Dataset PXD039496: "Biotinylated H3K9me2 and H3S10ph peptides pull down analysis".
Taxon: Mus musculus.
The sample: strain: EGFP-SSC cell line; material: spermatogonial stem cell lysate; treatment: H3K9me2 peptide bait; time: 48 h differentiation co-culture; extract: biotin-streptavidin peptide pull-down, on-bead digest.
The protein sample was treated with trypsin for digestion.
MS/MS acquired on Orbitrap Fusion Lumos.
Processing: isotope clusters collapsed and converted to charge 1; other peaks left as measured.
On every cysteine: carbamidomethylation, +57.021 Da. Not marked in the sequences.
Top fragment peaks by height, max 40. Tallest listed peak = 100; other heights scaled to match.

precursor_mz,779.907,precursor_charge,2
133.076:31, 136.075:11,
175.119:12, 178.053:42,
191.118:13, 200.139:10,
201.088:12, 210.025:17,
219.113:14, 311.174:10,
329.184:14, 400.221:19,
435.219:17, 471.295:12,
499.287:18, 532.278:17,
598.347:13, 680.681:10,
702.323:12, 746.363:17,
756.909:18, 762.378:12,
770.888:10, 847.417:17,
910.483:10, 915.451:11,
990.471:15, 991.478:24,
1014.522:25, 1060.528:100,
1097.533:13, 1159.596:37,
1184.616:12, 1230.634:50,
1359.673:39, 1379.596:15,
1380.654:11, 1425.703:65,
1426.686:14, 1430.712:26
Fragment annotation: 175.119 = y1 +R; 532.278 = y4 +IS[Formyl]E; 746.363 = y6 +VD; 847.417 = y7 +T; 1060.528 = y9 +VN; 1159.596 = y10 +V; 1230.634 = y11 +A; 1359.673 = y12 +E; 1430.712 = y13 +A; 200.139 = b2 +KA; 329.184 = b3 +E; 400.221 = b4 +A; 499.287 = b5 +V; 311.174 = b3-H2O; 471.295 = a5; 201.088 = int AE
Top hit: KAEAVVNTVDIS[Formyl]ER (confidence 0.85)
Modifications: formylation on S12
Calculated monoisotopic mass: 1557.7999 Da
Intensity explained: 48%
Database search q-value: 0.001
Protein match: pre-rRNA 2'-O-ribose RNA methyltransferase FTSJ3 (Ftsj3, Q9DBE9)
Protein positions: 754-767
Protein's organism: Mus musculus
Measured neutral mass: 1557.799 Da